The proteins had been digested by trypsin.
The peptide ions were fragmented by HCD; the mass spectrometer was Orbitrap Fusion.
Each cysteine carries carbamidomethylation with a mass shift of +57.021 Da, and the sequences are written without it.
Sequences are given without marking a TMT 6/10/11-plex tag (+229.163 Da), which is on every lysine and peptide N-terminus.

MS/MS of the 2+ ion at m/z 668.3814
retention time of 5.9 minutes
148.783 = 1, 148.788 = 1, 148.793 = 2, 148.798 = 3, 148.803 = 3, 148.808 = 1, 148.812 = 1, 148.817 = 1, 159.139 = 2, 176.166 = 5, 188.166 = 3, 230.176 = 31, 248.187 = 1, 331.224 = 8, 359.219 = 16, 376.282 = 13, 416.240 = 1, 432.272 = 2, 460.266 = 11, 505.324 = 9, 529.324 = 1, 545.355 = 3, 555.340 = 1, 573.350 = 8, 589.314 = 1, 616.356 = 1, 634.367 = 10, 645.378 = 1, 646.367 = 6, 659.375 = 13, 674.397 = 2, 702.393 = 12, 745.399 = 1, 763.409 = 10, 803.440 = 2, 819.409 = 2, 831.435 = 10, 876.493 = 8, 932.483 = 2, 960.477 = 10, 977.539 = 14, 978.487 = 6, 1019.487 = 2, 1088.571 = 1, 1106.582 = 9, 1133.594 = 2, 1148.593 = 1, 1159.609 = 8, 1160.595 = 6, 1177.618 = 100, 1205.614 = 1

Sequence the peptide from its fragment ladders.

The precursor m/z of 668.3814 at charge 2+ translates to a neutral mass of 1334.748 Da.

We read the y series from the C-terminus, starting from water plus a proton (19.018):
y1 376.282: +357.264 = K(+229.16)
y2 505.324: +129.042 = E
y3 634.367: +129.043 = E
y4 763.409: +129.042 = E
y5 876.493: +113.084 = L/I
y6 977.539: +101.046 = T
Delta (MH+ - last y): 358.22 = E with the terminal +229.16

The b-ion series, read from the N-terminus, with a start of 1.007 (one proton):
b1 359.219: +358.212 = E with the terminal +229.16
b2 460.266: +101.047 = T
b3 573.350: +113.084 = L/I
b4 702.393: +129.043 = E
b5 831.435: +129.042 = E
b6 960.477: +129.042 = E
MH+ - H2O - last b ion: 357.27 = K(+229.16)

The peptide assignment is ETLEEEK, for which the calculated mass is 1334.734 Da. The mass differences alone cannot distinguish L from I.

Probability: 99%
Fragment annotation: 331.224 [a1+] | 359.219 [b1+] | 376.282 [y1+] | 432.272 [a2+] | 460.266 [b2+] | 505.324 [y2+] | 545.355 [a3+] | 555.340 [b3-H2O+] | 573.350 [b3+] | 616.356 [y3-H2O+] | 634.367 [y3+] | 659.375 [p-H2O++] | 674.397 [a4+] | 702.393 [b4+] | 745.399 [y4-H2O+] | 763.409 [y4+] | 803.440 [a5+] | 831.435 [b5+] | 876.493 [y5+] | 932.483 [a6+] | 960.477 [b6+] | 977.539 [y6+]